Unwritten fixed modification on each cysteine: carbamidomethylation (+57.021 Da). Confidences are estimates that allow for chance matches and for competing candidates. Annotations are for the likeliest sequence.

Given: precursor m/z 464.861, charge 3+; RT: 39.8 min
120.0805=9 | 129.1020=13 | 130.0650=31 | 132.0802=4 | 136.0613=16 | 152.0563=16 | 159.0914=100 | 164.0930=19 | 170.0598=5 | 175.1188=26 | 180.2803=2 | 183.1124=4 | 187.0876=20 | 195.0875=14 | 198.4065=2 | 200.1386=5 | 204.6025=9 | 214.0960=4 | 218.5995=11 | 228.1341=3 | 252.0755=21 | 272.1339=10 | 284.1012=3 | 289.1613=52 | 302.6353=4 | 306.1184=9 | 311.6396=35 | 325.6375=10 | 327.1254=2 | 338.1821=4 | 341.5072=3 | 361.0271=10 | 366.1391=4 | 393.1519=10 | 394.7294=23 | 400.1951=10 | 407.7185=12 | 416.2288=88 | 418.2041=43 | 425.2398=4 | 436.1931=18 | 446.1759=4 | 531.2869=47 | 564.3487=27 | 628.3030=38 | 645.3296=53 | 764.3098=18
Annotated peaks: [(175.1188, "y1"), (289.1613, "y2"), (418.2041, "y3"), (531.2869, "y4"), (645.3296, "y5"), (195.0875, "b2"), (272.1339, "y2-17"), (400.1951, "y3-18"), (628.3030, "y5-17"), (306.1184, "b3-18"), (393.1519, "b4-98"), (325.6375, "b6-98(2+)"), (764.3098, "b7-98"), (200.1386, "internal NL-28"), (228.1341, "internal NL"), (159.0914, "imm. W")]
Best candidate: HGES[Phospho]AWNLENR (confidence 0.99)
Calculated mass: 1391.5619 Da; Matched intensity: 51%; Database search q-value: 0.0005; Protein match: Phosphoglycerate mutase 1 (PGAM1, P18669); Location: 11-21; Neutral mass: 1391.561 Da

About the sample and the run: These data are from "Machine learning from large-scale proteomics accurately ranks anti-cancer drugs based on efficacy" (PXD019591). The sample was sourced from Homo sapiens. Proteolysis: trypsin. Tandem mass spectra were obtained on Q Exactive Plus.